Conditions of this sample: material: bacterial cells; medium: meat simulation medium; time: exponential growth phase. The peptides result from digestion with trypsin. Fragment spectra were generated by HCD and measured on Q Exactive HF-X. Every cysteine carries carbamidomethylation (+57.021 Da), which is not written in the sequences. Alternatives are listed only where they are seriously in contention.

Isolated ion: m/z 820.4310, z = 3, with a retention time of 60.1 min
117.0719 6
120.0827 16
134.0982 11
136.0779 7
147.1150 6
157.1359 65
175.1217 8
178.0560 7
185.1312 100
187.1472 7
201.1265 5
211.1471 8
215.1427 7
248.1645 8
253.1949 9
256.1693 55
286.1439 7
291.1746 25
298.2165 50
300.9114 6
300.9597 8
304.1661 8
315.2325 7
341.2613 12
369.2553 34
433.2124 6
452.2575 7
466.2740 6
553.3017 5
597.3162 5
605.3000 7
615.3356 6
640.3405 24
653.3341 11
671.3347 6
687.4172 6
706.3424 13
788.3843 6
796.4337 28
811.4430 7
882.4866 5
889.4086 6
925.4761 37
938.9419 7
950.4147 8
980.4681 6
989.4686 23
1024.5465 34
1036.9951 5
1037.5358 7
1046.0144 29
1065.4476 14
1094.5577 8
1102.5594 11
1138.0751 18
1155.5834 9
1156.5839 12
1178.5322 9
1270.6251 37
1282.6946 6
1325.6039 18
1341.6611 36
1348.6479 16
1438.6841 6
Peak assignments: y1 +R at 175.1217; y2 +E at 304.1661; y3 +E at 433.2124; y5 +TA at 605.3000; y6 +T at 706.3424; y8 +ED at 950.4147; y9 +D at 1065.4476; y10 +L at 1178.5322; y11 +F at 1325.6039; y12 +I at 1438.6841; y13 2+ +H at 788.3843; y15 2+ +SD at 889.4086; y16 2+ +V at 938.9419; y17 2+ +T at 989.4686; y18 2+ +L at 1046.0144; y19 2+ +I at 1102.5594; y20 2+ +A at 1138.0751; b2 +AL at 185.1312; b3 +A at 256.1693; b4 +I at 369.2553; y17-H2O 2+ at 980.4681; a2 at 157.1359; a4 at 341.2613; internal-LT-CO at 187.1472; internal-TV at 201.1265; internal-LT at 215.1427; imm F at 120.0827
Proposed peptide: ALAILTVSDHIFLDEDTTAEER
Certainty: confident
Formula: C107H171N27O39
Precursor mass error: +19.7 ppm
Explained intensity: 51%
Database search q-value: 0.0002
Source protein: Purine nucleoside phosphorylase DeoD-type (deoD, A0A1D2K8X1)
Protein's organism: Brochothrix thermosphacta
Measured neutral mass: 2458.271 Da
Further peaks fit a co-eluting peptide: ALIANMVEGVSTGFTK/2 at m/z 819.44, with y1 at 147.1150; y2 at 248.1645; b3 at 298.2165; y4 at 452.2575; y6 at 640.3405; y8 at 796.4337; y9 at 925.4761; y10 at 1024.5465; y11 at 1155.5834